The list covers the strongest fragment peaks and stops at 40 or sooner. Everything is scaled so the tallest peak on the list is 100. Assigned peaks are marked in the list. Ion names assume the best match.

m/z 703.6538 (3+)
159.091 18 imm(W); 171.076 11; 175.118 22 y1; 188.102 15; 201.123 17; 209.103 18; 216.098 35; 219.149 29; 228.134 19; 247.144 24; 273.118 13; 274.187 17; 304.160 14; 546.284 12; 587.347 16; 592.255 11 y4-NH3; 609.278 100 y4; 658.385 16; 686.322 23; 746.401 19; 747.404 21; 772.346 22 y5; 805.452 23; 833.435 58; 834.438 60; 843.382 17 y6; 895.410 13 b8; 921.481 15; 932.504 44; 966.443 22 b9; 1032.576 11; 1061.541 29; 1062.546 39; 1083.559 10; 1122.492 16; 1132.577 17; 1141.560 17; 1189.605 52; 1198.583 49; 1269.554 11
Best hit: GSLEIHEEAWNAYPYC(pam)R
Assignment confidence: 40%

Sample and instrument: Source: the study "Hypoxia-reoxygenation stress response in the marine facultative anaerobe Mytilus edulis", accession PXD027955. Biological source: Mytilus edulis. Recorded for this sample: material: digestive gland mitochondria; extract: phosphoprotein enrichment; treatment: hypoxia-reoxygenation (10 min anoxia, 15 min reoxygenation). Proteins were proteolysed with trypsin. Measured on Q Exactive.